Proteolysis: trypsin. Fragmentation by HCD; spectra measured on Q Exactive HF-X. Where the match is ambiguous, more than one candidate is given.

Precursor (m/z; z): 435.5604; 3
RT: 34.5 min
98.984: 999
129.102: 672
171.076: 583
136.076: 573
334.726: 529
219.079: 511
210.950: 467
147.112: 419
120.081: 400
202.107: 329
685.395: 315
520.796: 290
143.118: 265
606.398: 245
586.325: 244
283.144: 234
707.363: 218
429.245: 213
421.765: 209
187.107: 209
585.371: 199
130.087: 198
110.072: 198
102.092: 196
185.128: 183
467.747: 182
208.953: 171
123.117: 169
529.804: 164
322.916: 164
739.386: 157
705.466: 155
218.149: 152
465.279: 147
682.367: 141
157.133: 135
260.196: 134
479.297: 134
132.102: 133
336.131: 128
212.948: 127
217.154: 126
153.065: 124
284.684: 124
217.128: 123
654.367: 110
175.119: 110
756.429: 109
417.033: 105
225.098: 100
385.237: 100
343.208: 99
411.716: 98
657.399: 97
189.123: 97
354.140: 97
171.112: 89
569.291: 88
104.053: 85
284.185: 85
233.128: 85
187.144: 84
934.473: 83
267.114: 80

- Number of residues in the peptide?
  11 residues.

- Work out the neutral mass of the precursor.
  First m/z − 1.00728, then × 3: 1303.659 Da.

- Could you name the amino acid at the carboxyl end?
  It is lysine (K).

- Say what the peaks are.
  147.112 -> y1 +K, 218.149 -> y2 +A, 606.398 -> y5 +FLK, 705.466 -> y6 +V, 421.765 -> y7^2 +H, 465.279 -> y8^2 +S, 529.804 -> y9^2 +E, 129.102 -> y1-H2O, 130.087 -> y1-NH3, 520.796 -> y9-H2O^2, 586.325 -> y10-H2O^2, 219.079 -> a2, 336.131 -> internal ESH-H2O, 354.140 -> internal ESH, 104.053 -> imm. M, 110.072 -> imm. H, 120.081 -> imm. F

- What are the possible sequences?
  DMESHVFLKAK
Probability correct: 99%
Alternative assignments: none

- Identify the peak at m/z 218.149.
  You are looking at y2 at m/z 218.149, which corresponds to the last 2 residues (AK), charge 1+.

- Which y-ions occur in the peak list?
  y1, y2, y5, y6, y7, y8 and y9.

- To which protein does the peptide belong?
  Mediator of RNA polymerase II transcription subunit 15 (Med15, Q924H2), residues 40 to 50.